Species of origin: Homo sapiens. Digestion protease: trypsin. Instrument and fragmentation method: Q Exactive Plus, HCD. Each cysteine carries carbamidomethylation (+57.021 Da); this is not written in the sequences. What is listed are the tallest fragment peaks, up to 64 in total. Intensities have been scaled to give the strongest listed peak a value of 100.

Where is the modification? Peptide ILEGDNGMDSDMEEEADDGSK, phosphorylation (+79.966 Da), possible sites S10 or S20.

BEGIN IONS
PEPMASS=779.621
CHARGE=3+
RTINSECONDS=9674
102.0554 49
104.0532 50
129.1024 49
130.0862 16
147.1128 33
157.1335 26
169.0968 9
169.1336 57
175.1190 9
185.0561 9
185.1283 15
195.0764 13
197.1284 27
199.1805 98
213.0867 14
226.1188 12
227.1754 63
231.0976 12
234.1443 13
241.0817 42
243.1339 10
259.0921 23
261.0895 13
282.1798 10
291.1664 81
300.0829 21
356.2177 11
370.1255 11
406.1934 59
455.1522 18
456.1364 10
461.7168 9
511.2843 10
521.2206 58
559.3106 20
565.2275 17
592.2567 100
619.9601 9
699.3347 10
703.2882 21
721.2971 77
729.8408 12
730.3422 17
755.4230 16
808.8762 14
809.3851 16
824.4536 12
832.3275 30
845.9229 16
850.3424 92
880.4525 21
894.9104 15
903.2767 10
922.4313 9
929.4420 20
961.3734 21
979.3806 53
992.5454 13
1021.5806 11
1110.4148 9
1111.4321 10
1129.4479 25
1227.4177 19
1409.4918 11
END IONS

S10 carries the modification: ILEGDNGMDS[Phospho]DMEEEADDGSK. It is S10, and not S20, that fits y3 at 291.1664, y6 at 592.2567 and y8 at 850.3424.

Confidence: 99%
Assigned peaks:
imm E 102.0554
imm M 104.0532
y1-H2O 129.1024
y1-NH3 130.0862
y1 147.1128
a2 199.1805
b2 227.1754
int. EE-CO 231.0976
y2 234.1443
int. EE-H2O 241.0817
int. LE 243.1339
int. EE 259.0921
int. ME 261.0895
y3 291.1664
b3 356.2177
y4 406.1934
y5 521.2206
y6 592.2567
b7 699.3347
y7-H2O 703.2882
y7 721.2971
y8-H2O 832.3275
y8 850.3424
y9-H2O 961.3734
y9 979.3806
y10 1110.4148
b11-H3PO4 1129.4479
b11 1227.4177
y13-H3PO4 1409.4918